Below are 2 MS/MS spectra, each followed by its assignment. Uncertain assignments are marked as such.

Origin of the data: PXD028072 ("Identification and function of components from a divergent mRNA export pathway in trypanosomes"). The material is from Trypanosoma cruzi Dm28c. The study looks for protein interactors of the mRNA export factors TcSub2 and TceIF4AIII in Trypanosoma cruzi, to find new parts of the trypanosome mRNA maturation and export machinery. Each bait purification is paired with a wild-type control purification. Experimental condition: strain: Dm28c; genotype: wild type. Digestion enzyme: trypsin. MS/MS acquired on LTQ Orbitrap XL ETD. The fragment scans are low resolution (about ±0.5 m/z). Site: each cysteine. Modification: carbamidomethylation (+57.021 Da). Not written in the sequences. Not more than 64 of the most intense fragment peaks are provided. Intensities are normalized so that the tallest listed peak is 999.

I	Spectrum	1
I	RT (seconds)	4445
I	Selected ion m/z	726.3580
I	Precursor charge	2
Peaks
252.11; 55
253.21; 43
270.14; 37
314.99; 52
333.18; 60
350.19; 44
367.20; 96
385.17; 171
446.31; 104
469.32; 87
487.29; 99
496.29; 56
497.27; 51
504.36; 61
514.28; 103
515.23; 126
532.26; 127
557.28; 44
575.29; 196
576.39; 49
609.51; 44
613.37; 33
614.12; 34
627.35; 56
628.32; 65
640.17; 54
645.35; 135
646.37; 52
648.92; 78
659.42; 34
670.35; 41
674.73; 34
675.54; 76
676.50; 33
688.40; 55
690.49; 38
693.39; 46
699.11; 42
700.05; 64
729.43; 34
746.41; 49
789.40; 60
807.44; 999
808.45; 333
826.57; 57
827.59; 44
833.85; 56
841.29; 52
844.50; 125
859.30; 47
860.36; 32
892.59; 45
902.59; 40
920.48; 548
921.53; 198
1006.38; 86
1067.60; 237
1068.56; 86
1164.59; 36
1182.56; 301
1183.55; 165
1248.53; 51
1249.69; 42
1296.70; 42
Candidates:
  (+42.01)-LNDFLTMELEGK (70%)
Labelled peaks:
252.11	b2-H2O
270.14	b2
333.18	y3
367.20	b3-H2O
385.17	b3
446.31	y4
514.28	b4-H2O
515.23	b4-NH3
532.26	b4
557.28	y5-H2O
575.29	y5
576.39	y5 M+1
627.35	b5-H2O
628.32	b5-NH3
645.35	b5
646.37	b5 M+1
648.92	y11(2+)
688.40	y6-H2O
729.43	b6-NH3
746.41	b6
789.40	y7-H2O
807.44	y7
808.45	y7 M+1
920.48	y8
921.53	y8 M+1
1006.38	b8
1067.60	y9
1068.56	y9 M+1
1164.59	y10-H2O
1182.56	y10
1183.55	y10 M+1
1248.53	b10
1249.69	b10 M+1
1296.70	y11

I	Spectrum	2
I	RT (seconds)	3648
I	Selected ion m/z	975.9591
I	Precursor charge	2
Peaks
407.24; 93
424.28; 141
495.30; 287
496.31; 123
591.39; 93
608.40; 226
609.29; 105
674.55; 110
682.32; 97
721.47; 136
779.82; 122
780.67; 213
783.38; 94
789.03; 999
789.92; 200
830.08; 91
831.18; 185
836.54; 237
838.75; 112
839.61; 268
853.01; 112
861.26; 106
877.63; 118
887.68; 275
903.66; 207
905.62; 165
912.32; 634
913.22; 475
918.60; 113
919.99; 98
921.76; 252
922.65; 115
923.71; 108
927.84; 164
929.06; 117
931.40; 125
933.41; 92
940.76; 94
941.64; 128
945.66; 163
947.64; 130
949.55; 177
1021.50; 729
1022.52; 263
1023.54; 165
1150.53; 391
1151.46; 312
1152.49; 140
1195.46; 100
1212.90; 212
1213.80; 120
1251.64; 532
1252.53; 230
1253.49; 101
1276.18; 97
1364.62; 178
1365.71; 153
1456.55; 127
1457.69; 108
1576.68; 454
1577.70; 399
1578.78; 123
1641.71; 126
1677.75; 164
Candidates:
  (+42.01)-ACTPDLTEGQDLLANYK (60%)
Labelled peaks:
407.24	y3-NH3
424.28	y3
495.30	y4
496.31	y4 M+1
591.39	y5-NH3
608.40	y5
609.29	y5 M+1
682.32	b6-H2O
721.47	y6
783.38	b7-H2O
789.03	y14(2+)
836.54	y7
839.61	y15(2+)
912.32	b8-H2O
913.22	b8-H2O M+1
1021.50	y9
1022.52	y9 M+1
1150.53	y10
1151.46	y10 M+1
1251.64	y11
1252.53	y11 M+1
1364.62	y12
1365.71	y12 M+1
1456.55	b13
1457.69	b13 M+1
1576.68	y14
1577.70	y14 M+1
1641.71	b15
1677.75	y15